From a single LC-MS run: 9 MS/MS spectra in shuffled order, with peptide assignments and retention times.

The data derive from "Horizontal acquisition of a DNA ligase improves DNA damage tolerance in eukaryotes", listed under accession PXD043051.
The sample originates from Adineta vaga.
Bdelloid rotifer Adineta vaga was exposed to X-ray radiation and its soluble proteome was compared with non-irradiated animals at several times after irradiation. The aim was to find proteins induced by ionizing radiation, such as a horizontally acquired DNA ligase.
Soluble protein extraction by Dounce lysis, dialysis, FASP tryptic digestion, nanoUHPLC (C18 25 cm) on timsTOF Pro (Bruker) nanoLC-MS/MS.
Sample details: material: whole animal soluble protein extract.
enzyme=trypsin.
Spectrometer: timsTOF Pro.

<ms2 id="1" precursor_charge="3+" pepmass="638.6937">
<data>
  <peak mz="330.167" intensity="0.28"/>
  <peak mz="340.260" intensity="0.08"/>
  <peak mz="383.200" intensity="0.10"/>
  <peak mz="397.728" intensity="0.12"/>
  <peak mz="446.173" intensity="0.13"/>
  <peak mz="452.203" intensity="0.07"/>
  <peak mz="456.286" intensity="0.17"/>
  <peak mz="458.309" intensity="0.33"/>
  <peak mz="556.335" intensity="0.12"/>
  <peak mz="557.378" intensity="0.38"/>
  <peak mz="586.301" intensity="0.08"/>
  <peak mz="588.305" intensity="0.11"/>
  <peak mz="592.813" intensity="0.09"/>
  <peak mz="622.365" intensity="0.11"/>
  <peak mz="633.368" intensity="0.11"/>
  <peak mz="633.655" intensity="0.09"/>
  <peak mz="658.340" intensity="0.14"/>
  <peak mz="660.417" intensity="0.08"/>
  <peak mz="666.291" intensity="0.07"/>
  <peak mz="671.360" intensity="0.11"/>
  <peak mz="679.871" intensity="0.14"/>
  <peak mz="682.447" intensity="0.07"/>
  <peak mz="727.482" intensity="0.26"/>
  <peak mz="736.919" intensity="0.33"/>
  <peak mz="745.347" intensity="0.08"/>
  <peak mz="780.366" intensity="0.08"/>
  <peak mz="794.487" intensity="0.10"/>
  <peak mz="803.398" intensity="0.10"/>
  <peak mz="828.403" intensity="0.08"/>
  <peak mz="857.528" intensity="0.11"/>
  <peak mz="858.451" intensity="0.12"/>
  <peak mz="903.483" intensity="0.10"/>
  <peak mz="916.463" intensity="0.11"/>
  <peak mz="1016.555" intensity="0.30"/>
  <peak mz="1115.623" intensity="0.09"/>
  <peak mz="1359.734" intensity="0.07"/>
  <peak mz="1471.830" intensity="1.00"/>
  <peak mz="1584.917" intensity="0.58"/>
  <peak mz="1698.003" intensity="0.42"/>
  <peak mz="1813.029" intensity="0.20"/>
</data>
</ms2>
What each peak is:
458.309,y_4
557.378,y_5 +V
727.482,y_7 +GI
1016.555,y_9 +C[+57.0215]E
1115.623,y_10 +V
622.365,y_11++ +K
679.871,y_12++ +D
1471.830,y_13 +L
1584.917,y_14 +I
1698.003,y_15 +I
1813.029,y_16 +D
330.167,b_3 +TDI
556.335,b_5 +IL
671.360,b_6 +D
340.260,int. IIL
446.173,int. VC[+57.0215]EG
First choice: TDIILDKVC[+57.0215]EGIVGLLR
Estimated probability: 0.99
RT: 93.6 min

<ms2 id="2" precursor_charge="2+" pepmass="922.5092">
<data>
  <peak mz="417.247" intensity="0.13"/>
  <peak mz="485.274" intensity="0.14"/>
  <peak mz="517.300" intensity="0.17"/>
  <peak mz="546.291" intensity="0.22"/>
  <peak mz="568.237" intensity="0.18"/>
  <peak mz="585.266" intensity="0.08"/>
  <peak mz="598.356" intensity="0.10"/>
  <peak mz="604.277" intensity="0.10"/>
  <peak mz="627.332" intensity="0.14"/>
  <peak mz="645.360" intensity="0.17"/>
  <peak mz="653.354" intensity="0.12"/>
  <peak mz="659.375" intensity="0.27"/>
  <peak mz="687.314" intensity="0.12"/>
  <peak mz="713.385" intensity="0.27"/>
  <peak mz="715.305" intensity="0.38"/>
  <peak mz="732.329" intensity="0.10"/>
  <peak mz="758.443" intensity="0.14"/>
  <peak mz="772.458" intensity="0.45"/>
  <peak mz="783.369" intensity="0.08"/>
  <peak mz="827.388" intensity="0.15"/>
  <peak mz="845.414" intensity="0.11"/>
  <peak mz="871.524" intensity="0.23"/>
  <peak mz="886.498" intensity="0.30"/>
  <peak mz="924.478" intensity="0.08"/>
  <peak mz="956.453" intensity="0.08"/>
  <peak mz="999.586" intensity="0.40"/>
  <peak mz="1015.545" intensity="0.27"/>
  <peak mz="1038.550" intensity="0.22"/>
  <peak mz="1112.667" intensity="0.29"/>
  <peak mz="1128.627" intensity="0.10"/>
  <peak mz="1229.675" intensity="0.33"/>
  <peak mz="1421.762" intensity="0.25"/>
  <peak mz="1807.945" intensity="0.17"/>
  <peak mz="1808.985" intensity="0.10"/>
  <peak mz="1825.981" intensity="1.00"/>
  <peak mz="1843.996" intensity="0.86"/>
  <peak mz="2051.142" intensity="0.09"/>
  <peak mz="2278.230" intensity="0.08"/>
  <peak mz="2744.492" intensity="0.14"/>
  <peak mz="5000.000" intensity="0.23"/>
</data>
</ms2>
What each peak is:
417.247,y_3 +ELR
546.291,y_4 +E
659.375,y_5 +L
772.458,y_6 +L
871.524,y_7 +V
999.586,y_8 +Q
1112.667,y_9 +I
585.266,b_5
732.329,b_6 +F
845.414,b_7 +I
568.237,b_5-NH3
715.305,b_6-NH3
956.453,b_8-NH3
1843.996,parent
First choice: QLDNNFIQVLLEELR
Estimated probability: 0.90
Probable co-eluting peptide: TLGNVIDPLDVINGITLEKLQEQLK, charge 3, m/z 921.85; its peaks: b_5 485.274, y_4 517.300, b_6 598.356, y_5 645.360, b_7 713.385, y_6 758.443, b_10 1038.550, b_14 1421.762
RT: 99.1 min

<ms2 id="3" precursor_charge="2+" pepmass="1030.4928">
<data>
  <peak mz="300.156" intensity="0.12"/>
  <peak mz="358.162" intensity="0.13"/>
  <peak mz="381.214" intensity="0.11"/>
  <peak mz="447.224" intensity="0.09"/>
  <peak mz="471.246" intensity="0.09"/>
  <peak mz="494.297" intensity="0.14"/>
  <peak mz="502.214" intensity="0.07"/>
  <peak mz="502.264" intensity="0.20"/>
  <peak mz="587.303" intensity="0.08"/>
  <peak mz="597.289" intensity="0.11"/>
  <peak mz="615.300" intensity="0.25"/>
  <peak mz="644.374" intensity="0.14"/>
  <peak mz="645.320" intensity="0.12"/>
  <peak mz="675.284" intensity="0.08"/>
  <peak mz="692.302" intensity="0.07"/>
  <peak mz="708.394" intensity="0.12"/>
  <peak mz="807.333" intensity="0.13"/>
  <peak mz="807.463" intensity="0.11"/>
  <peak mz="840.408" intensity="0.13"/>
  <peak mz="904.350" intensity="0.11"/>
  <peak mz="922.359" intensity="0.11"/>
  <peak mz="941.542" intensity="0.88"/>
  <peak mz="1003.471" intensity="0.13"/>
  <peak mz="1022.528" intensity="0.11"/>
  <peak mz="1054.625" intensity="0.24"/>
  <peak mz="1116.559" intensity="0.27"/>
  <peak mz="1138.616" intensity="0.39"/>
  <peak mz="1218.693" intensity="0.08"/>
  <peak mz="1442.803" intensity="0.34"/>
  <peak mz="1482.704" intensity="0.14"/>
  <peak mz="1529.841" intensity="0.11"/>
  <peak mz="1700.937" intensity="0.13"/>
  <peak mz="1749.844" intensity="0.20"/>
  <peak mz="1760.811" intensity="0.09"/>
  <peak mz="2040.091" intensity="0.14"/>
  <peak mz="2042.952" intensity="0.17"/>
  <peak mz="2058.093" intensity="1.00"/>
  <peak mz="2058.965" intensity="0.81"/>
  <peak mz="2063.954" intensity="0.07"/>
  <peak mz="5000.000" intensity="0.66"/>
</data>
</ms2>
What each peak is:
381.214,y_3 +YAK
494.297,y_4 +L
708.394,y_6 +DV
807.463,y_7 +V
1138.616,y_10 +PSF
1482.704,y_13 +NDD
1760.811,y_15 +FM
300.156,b_3 +GLE
447.224,b_4 +F
692.302,b_6 +MN
807.333,b_7 +D
922.359,b_8 +D
675.284,b_6-NH3
904.350,b_8-H2O
645.320,int. PSFVDV
First choice: GLEFMNDDPSFVDVLYAK
Estimated probability: 0.99
Probable co-eluting peptide: LDEIGSPQYLPSIQDILR, charge 2, m/z 1029.05; its peaks: b_3 358.162, b_4 471.246, b_6 615.300, y_5 644.374, b_8 840.408, y_8 941.542, b_9 1003.471, y_9 1054.625, b_10 1116.559, y_12 1442.803, y_13 1529.841
RT: 90.9 min

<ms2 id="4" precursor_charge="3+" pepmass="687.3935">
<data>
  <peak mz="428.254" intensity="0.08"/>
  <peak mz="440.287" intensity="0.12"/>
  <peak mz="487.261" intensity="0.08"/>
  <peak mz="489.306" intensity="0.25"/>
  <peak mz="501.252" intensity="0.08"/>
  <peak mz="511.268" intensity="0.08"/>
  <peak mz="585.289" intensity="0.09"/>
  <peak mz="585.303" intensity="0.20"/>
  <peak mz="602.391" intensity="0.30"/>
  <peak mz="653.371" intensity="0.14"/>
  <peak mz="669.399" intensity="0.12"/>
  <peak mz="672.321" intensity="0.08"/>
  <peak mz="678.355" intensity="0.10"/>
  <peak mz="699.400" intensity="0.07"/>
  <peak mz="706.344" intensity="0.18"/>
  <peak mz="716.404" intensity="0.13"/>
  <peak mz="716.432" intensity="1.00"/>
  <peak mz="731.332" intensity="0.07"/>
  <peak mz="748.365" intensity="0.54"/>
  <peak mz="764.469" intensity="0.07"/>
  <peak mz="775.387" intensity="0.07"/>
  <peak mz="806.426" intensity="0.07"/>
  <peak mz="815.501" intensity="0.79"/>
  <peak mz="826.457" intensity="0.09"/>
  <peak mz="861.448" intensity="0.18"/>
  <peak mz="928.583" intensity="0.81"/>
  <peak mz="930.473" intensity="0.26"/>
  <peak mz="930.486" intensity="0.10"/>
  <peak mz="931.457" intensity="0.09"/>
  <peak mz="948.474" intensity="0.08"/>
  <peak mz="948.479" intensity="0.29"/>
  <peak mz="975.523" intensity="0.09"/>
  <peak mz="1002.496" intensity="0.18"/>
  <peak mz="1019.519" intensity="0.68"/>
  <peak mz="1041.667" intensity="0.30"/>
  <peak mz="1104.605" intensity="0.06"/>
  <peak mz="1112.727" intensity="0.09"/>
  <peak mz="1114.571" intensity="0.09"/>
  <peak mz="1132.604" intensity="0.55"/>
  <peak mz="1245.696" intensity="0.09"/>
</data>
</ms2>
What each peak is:
489.306,y_4
602.391,y_5 +L
716.432,y_6 +N
815.501,y_7 +V
928.583,y_8 +L
1041.667,y_9 +I
585.303,b_5
748.365,b_6 +Y
861.448,b_7 +L
948.479,b_8 +S
1019.519,b_9 +A
1132.604,b_10 +I
1245.696,b_11 +L
699.400,y_6-NH3
731.332,b_6-NH3
930.473,b_8-H2O
931.457,b_8-NH3
1002.496,b_9-NH3
501.252,b_9-H2O++
1104.605,a_10
428.254,int. VNLT
440.287,int. ILVN
First choice: KNNLDYLSAILVNLTQLK
Estimated probability: 0.99
RT: 96.9 min

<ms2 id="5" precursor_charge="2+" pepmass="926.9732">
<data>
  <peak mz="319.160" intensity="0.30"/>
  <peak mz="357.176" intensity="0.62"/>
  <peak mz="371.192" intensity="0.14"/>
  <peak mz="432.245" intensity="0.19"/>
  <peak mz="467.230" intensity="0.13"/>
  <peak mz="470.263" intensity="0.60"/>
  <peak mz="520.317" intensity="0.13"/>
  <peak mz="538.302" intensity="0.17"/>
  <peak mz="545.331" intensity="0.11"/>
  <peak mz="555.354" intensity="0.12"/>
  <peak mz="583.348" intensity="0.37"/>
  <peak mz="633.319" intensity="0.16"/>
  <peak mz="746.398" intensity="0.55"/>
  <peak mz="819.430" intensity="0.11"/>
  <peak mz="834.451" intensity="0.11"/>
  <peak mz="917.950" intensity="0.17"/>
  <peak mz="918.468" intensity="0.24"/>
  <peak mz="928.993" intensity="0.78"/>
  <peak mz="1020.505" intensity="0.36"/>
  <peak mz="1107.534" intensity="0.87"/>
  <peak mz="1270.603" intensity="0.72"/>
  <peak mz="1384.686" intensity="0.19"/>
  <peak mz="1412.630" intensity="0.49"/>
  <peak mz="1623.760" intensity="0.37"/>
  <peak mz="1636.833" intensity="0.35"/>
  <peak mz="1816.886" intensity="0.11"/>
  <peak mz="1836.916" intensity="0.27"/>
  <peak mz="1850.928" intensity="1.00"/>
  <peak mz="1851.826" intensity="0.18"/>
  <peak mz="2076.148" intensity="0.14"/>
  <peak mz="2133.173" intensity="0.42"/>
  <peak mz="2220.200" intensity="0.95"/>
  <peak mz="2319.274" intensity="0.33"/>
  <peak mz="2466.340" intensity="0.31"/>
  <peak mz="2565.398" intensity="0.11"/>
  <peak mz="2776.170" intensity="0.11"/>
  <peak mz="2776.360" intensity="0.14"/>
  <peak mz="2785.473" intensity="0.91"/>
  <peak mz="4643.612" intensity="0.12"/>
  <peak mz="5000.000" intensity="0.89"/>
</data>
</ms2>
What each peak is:
319.160,y_3 +GDK
432.245,y_4 +L
545.331,y_5 +I
1020.505,y_9
1107.534,y_10 +S
1270.603,y_11 +Y
357.176,b_3 +VQE
470.263,b_4 +I
583.348,b_5 +I
746.398,b_6 +Y
555.354,a_5
918.468,parent-NH3++
371.192,int. QEI
First choice: VQEIIYSC[+57.0215]ISDILGDK
Estimated probability: 0.99
RT: 86.2 min

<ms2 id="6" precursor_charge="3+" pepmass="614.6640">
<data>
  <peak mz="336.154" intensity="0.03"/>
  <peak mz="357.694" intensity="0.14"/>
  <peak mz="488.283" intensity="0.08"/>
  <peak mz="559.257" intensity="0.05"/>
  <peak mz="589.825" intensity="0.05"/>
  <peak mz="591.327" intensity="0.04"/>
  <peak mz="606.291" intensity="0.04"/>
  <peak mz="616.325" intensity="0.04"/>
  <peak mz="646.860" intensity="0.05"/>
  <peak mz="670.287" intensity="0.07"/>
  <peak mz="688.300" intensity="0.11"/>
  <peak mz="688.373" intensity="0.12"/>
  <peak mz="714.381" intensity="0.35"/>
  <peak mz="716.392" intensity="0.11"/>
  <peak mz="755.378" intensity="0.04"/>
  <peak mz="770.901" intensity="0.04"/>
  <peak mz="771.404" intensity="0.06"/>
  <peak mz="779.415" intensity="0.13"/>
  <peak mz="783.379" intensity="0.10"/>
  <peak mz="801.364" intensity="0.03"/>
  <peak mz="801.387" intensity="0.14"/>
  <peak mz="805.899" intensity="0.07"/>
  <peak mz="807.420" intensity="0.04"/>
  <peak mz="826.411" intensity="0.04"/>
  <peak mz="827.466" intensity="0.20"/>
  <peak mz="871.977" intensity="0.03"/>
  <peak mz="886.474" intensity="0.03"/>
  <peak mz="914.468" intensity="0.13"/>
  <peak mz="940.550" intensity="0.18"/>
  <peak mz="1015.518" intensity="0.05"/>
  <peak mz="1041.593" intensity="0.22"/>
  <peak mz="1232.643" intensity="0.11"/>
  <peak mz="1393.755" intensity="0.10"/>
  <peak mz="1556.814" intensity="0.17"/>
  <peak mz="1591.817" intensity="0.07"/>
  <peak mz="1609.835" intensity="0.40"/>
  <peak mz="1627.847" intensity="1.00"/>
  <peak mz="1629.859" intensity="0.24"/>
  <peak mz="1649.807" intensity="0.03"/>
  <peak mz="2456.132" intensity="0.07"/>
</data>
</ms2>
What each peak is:
488.283,y_4
714.381,y_6 +PE
357.694,y_6++
827.466,y_7 +L
940.550,y_8 +L
1041.593,y_9 +T
589.825,y_10++ +H
646.860,y_11++ +N
1393.755,y_12 +T
1556.814,y_13 +Y
1627.847,y_14 +A
801.387,b_7
1015.518,b_9 +TL
688.373,y_12-H2O++
1609.835,y_14-H2O
783.379,b_7-H2O
336.154,int. AYT
First choice: TIAYTNHTLLPEALER
Estimated probability: 0.99
RT: 54.0 min

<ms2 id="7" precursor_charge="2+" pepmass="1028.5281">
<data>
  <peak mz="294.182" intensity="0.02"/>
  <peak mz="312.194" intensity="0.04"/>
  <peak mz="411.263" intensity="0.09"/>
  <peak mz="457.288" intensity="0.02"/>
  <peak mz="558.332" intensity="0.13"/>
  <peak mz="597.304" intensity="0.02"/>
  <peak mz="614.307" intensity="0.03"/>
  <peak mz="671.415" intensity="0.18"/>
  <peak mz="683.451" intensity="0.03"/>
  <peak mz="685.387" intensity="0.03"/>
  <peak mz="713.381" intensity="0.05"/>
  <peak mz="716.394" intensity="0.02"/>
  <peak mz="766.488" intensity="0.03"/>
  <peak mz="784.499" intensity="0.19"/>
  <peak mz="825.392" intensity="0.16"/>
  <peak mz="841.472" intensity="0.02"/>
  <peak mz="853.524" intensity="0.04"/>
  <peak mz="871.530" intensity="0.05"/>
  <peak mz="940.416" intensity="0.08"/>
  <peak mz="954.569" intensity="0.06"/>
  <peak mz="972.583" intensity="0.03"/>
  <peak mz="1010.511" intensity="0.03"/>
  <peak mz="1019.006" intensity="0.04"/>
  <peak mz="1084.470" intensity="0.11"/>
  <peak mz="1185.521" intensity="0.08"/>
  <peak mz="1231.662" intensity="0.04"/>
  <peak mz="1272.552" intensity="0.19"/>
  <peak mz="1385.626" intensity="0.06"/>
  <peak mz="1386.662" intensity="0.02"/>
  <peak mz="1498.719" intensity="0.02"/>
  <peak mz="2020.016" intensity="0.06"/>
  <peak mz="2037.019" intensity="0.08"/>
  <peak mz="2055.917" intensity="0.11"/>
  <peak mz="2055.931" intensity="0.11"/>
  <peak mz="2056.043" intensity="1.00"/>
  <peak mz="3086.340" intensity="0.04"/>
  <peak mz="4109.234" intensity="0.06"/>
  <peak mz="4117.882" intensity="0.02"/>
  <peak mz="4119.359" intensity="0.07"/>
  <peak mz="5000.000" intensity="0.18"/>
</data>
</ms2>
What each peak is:
597.304,y_5
825.392,y_7 +PM
940.416,y_8 +D
1084.470,y_10 +GS
1185.521,y_11 +T
1272.552,y_12 +S
1385.626,y_13 +L
1498.719,y_14 +I
312.194,b_3 +TPL
411.263,b_4 +V
558.332,b_5 +F
671.415,b_6 +I
784.499,b_7 +L
871.530,b_8 +S
972.583,b_9 +T
1231.662,b_12 +GSD
294.182,b_3-H2O
766.488,b_7-H2O
853.524,b_8-H2O
954.569,b_9-H2O
2056.043,parent
683.451,int. PLVFIL
First choice: TPLVFILSTGSDPMSSFTR
Estimated probability: 0.99
RT: 92.2 min

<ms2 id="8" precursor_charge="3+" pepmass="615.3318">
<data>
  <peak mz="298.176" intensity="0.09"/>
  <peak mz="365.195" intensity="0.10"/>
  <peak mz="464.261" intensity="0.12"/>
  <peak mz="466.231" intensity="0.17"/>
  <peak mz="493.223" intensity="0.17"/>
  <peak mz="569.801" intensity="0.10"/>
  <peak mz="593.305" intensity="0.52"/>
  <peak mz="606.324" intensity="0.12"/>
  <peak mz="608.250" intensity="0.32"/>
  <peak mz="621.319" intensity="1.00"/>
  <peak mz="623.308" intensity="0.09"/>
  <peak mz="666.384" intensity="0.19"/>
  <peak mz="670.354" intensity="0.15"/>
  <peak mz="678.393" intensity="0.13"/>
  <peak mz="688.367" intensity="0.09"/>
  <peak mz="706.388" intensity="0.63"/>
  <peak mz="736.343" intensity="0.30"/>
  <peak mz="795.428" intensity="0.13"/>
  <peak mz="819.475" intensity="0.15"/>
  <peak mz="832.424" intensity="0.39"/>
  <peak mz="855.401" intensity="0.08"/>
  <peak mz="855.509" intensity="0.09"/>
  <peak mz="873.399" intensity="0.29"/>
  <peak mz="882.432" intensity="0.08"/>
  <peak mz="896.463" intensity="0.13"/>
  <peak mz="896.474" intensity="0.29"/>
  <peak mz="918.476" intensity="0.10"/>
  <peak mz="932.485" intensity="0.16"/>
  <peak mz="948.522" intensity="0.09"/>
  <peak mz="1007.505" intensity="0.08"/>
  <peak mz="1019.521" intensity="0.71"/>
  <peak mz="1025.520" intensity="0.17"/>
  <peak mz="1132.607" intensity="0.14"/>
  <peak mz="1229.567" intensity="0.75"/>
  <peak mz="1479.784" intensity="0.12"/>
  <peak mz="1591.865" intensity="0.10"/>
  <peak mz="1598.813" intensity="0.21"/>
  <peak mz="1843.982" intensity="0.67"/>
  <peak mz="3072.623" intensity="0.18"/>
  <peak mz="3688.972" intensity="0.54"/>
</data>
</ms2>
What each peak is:
666.384,y_5
795.428,y_6 +E
896.474,y_7 +T
1025.520,y_8 +E
569.801,y_9++ +I
1479.784,y_12 +VEL
365.195,b_3 +HNI
464.261,b_4 +V
593.305,b_5 +E
706.388,b_6 +L
819.475,b_7 +I
948.522,b_8 +E
1598.813,b_13
1007.505,y_8-H2O
688.367,b_6-H2O
678.393,a_6
1843.982,parent
First choice: HNIVELIETEKEYVK
Estimated probability: 0.99
RT: 62.2 min

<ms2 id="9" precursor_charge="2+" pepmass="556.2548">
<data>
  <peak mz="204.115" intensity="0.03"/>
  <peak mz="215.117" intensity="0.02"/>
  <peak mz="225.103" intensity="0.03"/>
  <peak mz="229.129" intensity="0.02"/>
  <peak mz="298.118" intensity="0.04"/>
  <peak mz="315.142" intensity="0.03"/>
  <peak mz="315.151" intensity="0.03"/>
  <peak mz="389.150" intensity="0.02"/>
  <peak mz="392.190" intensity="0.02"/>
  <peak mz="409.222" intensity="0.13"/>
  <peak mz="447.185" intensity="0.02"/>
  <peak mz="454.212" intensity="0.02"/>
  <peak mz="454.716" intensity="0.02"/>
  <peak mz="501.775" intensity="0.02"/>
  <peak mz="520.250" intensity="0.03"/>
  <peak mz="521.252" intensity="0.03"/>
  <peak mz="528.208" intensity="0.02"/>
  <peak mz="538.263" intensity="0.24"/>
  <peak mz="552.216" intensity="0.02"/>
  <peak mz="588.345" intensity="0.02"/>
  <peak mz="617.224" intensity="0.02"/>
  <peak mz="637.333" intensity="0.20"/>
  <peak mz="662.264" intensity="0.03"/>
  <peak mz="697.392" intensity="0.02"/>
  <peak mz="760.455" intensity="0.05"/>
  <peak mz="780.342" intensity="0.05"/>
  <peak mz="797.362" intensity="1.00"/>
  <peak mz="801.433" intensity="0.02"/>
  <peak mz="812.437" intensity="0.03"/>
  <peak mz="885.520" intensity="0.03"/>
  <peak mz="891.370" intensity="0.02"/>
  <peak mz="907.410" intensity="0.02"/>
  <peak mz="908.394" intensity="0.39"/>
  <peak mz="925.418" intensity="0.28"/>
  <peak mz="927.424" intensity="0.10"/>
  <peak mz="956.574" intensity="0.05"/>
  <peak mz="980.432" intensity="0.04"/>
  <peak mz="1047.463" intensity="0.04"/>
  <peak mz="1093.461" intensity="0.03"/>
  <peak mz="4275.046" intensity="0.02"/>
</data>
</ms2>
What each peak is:
409.222,y_3 +YAR
538.263,y_4 +E
637.333,y_5 +V
797.362,y_6 +C[+57.0215]
925.418,y_7 +Q
315.142,b_2 +WQ
229.129,y_2-NH3
392.190,y_3-NH3
520.250,y_4-H2O
780.342,y_6-NH3
907.410,y_7-H2O
908.394,y_7-NH3
454.212,y_7-H2O++
298.118,b_2-NH3
447.185,a_3
389.150,int. C[+57.0215]VE
552.216,int. C[+57.0215]VEY
454.716,y_7-H2O++ iso1
First choice: WQC[+57.0215]VEYAR
Estimated probability: 0.99
RT: 27.7 min